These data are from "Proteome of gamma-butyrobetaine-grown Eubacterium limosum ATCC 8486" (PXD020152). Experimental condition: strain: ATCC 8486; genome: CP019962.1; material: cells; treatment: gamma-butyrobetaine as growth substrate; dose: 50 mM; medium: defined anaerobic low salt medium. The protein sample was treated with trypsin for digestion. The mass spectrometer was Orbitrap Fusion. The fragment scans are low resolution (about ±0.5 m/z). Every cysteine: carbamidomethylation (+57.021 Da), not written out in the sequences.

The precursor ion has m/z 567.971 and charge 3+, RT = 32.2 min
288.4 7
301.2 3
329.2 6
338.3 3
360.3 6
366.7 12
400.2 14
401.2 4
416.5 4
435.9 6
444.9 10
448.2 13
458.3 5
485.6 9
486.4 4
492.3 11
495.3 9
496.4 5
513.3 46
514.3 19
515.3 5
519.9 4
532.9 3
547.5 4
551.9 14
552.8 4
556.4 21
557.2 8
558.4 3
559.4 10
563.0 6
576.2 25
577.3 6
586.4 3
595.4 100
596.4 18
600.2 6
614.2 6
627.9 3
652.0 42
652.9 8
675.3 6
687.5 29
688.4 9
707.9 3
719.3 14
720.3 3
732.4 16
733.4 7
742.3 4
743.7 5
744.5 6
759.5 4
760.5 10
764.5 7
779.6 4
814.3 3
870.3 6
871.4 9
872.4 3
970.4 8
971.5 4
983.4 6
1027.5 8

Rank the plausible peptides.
{"GSALAISDVGVGVQCLR": "99%"}

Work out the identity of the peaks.
mz,ion
595.4,y11^2+
513.3,b6
652.0,y12^2+
687.5,y13^2+
576.2,y4
732.4,y6
551.9,y10^2+
400.2,b5
448.2,y3
366.7,y6^2+
444.9,y8^2+
871.4,b10
495.3,b6-H2O
1027.5,b12
733.4,y6 isotope
577.3,y4 isotope
675.3,y5
329.2,b4
600.2,b7
779.6,y15^2+
401.2,b5 isotope
627.9,b14^2+
707.9,b15^2+
872.4,b10 isotope

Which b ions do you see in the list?
b4, b5, b6, b7, b10, b12, b14 and b15.